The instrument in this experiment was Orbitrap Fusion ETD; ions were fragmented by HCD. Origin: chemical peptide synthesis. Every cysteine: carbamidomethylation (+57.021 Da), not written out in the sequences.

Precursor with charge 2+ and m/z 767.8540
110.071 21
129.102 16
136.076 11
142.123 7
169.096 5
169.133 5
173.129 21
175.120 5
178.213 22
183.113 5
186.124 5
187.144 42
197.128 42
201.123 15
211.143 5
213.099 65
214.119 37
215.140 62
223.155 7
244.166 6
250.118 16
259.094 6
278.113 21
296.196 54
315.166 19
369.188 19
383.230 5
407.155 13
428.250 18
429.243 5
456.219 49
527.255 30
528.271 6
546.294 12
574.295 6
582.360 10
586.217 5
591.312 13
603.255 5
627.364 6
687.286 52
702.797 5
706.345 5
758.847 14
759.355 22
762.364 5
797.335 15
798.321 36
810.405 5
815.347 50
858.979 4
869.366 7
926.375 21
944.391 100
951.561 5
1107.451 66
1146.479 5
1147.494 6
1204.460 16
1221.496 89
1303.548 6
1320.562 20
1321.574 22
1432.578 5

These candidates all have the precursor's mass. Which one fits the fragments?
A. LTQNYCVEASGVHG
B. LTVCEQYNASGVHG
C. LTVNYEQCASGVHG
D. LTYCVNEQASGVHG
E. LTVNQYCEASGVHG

C; LTVNYEQCASGVHG.

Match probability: 0.99
Annotated peaks: 213.099 [y2], 369.188 [y4], 456.219 [y5], 527.255 [y6], 687.286 [y7], 815.347 [y8], 944.391 [y9], 1107.451 [y10], 1221.496 [y11], 1320.562 [y12], 215.140 [b2], 428.250 [b4], 591.312 [b5], 797.335 [y8-H2O], 798.321 [y8-NH3], 926.375 [y9-H2O], 1204.460 [y11-NH3], 1303.548 [y12-NH3], 702.797 [y13-NH3^2], 197.128 [b2-H2O], 296.196 [b3-H2O], 574.295 [b5-NH3], 187.144 [a2], 758.847 [precursor-H2O^2], 173.129 [int TV-CO], 183.113 [int TV-H2O], 186.124 [int VN-CO], 201.123 [int TV], 214.119 [int VN], 250.118 [int NY-CO], 278.113 [int NY], 315.166 [int TVN], 407.155 [int NYE], 110.071 [H immonium], 136.076 [Y immonium], 759.355 [precursor-H2O^2 iso1], 1321.574 [y12 iso1]